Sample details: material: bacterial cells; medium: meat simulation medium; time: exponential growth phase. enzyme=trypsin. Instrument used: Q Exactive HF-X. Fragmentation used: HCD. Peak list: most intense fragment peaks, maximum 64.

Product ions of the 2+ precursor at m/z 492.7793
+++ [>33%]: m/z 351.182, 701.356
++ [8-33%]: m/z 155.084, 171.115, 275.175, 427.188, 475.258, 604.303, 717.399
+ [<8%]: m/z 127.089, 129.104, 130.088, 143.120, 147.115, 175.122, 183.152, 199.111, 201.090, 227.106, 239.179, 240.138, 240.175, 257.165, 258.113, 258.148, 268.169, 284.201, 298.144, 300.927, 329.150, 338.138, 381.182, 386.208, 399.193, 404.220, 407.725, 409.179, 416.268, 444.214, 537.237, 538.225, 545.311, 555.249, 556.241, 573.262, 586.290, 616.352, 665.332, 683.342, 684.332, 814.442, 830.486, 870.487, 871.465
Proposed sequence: LGIPEAEQK
Est. probability: 99%
Mods: none
Error: +15.5 ppm
Share of listed intensity explained: 82%
Cleavages seen: 8 of 8
Neutral mass: 983.544 Da
Order taken from the database: none
Assigned peaks:
147.115,y1
275.175,y2
404.220,y3
475.258,y4
604.303,y5
701.356,y6
351.182,y6++
814.442,y7
407.725,y7++
871.465,y8
171.115,b2
284.201,b3
129.104,y1-H2O
130.088,y1-NH3
257.165,y2-H2O
258.148,y2-NH3
386.208,y3-H2O
586.290,y5-H2O
683.342,y6-H2O
684.332,y6-NH3
143.120,a2
199.111,internal PE-CO
201.090,internal EA
227.106,internal PE
258.113,internal EQ
268.169,internal GIP
298.144,internal PEA
329.150,internal AEQ
427.188,internal PEAE
555.249,internal PEAEQ